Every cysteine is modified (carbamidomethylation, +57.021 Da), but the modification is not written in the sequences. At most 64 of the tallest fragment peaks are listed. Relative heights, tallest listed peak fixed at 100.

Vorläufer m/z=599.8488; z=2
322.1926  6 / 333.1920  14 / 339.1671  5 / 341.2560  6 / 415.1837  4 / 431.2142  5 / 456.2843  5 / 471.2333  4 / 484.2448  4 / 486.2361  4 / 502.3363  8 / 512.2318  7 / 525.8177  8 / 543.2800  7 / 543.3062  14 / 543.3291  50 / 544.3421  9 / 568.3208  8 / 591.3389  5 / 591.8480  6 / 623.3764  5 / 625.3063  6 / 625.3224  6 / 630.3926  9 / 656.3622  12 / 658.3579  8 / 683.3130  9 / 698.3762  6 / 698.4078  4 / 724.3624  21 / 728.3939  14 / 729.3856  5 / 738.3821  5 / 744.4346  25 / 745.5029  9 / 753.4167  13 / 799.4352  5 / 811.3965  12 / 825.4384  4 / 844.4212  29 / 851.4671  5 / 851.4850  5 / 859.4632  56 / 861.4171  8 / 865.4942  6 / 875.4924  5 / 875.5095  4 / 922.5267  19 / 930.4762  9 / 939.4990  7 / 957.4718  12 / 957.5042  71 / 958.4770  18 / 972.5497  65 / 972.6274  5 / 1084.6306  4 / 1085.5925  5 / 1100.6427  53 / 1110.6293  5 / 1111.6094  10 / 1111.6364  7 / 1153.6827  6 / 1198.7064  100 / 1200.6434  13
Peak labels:
y2	333.1920
y4	543.3291
y5	658.3579
y6	729.3856
y7	844.4212
y8	957.5042
y9	1085.5925
y9^2	543.3062
b6	656.3622
b7	753.4167
y8-18	939.4990
p-17^2	591.3389
internal-LDAD	415.1837
Sequences that fit:
1) LKLDADPLWK [very strong, 99%]
Mods: none
Theoretical neutral mass: 1197.6758 Da
Precursor mass error: +6.1 ppm
Intensity explained: 27%
Bonds covered: 8 of 9
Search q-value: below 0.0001
Order not fixed by the main ion series: W9-K10
Another precursor seems to contribute: VKIDNQIITR [z=2] - b3 341.2560, b4 456.2843, y4 502.3363, y5 630.3926, y6 744.4346, y7 859.4632, y8 972.5497, y9 1100.6427

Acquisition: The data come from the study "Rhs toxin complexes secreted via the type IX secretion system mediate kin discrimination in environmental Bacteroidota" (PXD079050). Species sampled: Chryseobacterium nematophagum. Sample conditions: material: culture supernatant (secreted proteins); genotype: wild type; time: overnight culture; extract: TCA precipitation. Digestion enzyme: trypsin. MS instrument: timsTOF HT.